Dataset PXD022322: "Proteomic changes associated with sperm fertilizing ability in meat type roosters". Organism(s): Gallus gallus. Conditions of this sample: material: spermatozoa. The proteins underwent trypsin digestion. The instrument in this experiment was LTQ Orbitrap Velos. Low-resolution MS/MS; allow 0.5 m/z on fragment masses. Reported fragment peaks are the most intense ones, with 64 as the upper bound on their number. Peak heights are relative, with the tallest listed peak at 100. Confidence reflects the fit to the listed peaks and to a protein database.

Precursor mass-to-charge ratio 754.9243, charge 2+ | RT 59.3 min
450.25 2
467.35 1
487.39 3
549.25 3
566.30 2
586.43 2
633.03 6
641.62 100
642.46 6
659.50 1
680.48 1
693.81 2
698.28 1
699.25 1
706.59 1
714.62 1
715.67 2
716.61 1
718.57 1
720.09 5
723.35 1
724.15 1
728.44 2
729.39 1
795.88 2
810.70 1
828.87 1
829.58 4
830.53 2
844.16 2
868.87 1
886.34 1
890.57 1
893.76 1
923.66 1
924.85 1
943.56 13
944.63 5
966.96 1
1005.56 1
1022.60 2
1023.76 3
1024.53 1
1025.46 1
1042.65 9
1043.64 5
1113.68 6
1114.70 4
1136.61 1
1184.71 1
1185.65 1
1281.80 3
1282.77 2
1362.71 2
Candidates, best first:
  LNPAAVNNEVNLLK, probability 99%
Modifications: none; Formula: C66H113N19O21; Precursor error: -1.2 ppm; Matched intensity: 71%; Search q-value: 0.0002; Taxon: Gallus gallus; Neutral mass: 1507.834 Da; Order not shown by the fragments: L1-N2, P3-A4, N8-V10, N11-K14
Peak annotations:
487.39,y(4)
549.25,b(6)-17
566.30,b(6)
641.62,y(12)(2+)
829.58,y(7)
830.53,y(7) 13C
943.56,y(8)
944.63,y(8) 13C
1022.60,b(10)
1042.65,y(9)
1043.64,y(9) 13C
1113.68,y(10)
1114.70,y(10) 13C
1281.80,y(12)
1282.77,y(12) 13C